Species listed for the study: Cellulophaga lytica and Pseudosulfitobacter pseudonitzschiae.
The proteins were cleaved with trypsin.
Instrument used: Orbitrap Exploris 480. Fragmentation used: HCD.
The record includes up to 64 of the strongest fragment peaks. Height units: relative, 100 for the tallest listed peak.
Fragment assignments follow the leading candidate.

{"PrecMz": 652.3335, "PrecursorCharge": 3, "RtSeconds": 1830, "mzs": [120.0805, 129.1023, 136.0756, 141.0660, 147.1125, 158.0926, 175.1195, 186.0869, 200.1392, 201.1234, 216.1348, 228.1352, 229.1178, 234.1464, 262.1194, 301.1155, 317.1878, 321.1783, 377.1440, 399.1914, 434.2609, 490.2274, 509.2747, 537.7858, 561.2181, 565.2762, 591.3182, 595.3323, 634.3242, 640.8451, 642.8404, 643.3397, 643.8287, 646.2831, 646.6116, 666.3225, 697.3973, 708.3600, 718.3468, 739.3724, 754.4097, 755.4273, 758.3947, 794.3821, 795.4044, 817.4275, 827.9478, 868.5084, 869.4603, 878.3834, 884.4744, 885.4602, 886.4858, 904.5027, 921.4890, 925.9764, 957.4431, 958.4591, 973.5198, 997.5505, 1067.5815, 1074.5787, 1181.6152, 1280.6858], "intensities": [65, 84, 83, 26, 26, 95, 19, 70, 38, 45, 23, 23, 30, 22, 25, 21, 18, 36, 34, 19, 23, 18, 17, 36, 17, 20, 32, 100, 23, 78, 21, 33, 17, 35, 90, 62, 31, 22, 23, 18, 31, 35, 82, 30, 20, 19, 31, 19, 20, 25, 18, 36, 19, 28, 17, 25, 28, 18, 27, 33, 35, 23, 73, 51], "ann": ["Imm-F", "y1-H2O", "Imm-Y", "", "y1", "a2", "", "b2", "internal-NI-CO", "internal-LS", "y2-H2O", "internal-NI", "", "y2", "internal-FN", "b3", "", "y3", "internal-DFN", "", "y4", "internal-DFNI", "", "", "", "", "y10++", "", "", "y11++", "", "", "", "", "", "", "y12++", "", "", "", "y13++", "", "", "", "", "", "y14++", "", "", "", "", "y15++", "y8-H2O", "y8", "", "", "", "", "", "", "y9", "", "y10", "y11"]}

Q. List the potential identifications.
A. NADFNIVNYNDKILSSK (confidence 0.99)